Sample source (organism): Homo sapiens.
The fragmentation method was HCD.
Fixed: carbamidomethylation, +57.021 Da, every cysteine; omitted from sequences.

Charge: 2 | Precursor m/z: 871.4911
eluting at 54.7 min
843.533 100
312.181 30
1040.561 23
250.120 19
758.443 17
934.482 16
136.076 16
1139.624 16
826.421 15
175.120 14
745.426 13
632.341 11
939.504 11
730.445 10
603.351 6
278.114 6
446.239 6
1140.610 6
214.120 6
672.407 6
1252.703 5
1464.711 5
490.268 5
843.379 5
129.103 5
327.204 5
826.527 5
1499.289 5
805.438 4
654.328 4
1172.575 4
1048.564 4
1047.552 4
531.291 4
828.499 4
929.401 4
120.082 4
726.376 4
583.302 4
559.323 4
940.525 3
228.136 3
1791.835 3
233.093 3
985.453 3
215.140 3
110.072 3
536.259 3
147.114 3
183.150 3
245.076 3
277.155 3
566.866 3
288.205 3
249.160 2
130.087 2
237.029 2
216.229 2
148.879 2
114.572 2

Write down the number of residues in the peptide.
17 residues.

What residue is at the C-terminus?
R = arginine.

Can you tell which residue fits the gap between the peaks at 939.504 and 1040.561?
Between the peaks lies a gap of 101.057, matching threonine (T), for which the residue mass is 101.048.

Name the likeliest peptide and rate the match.
GGVIYLVTITAAGVDHR, almost certain, 99%

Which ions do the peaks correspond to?
175.120 is y1 | 312.181 is y2 | 583.302 is y5 | 654.328 is y6 | 826.421 is y8 | 939.504 is y9 | 1040.561 is y10 | 1139.624 is y11 | 1252.703 is y12 | 214.120 is b3 | 327.204 is b4 | 490.268 is b5 | 603.351 is b6 | 228.136 is internal-AGV | 110.072 is imm. H | 136.076 is imm. Y